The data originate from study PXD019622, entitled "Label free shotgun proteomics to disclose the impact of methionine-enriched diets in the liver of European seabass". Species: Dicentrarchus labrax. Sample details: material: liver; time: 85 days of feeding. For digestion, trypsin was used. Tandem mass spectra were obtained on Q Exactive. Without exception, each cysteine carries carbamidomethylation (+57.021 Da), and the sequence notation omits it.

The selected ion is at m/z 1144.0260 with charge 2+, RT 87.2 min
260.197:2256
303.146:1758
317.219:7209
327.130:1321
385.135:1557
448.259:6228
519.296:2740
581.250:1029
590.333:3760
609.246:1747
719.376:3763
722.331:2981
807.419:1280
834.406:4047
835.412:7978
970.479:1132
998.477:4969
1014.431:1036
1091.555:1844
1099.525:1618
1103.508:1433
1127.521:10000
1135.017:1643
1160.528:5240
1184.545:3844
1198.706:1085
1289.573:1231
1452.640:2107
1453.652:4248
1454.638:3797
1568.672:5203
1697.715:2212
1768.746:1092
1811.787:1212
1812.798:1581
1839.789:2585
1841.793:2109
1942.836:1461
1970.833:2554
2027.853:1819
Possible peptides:
1) YRCELLYEGPGDDEAAMGIK (secure, 99%)
Modified residues: only the fixed ones | Chemical formula: C98H151N25O34S2 | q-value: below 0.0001 | Precursor neutral mass: 2286.037 Da | Residues the ladder does not order: Y1-E4, P10-D12, I19-K20
Ions assigned: y2 = 260.197, y3 = 317.219, y4 = 448.259, y5 = 519.296, y6 = 590.333, y7 = 719.376, y8 = 834.406, y11 = 1103.508, y12 = 1160.528, y13 = 1289.573, y14 = 1452.640, b4 = 609.246, b5 = 722.331, b6 = 835.412, b7 = 998.477, b8 = 1127.521, b9 = 1184.545, b12 = 1453.652, b13 = 1568.672, b14 = 1697.715, b15 = 1768.746, b16 = 1839.789, b17 = 1970.833, b18 = 2027.853, b18^2 = 1014.431, b2-17 = 303.146, a4 = 581.250, a6 = 807.419, a7 = 970.479, a8 = 1099.525, a16 = 1811.787, a17 = 1942.836, precursor-18^2 = 1135.017, internal GPGD = 327.130, internal PGDD = 385.135, a16+i = 1812.798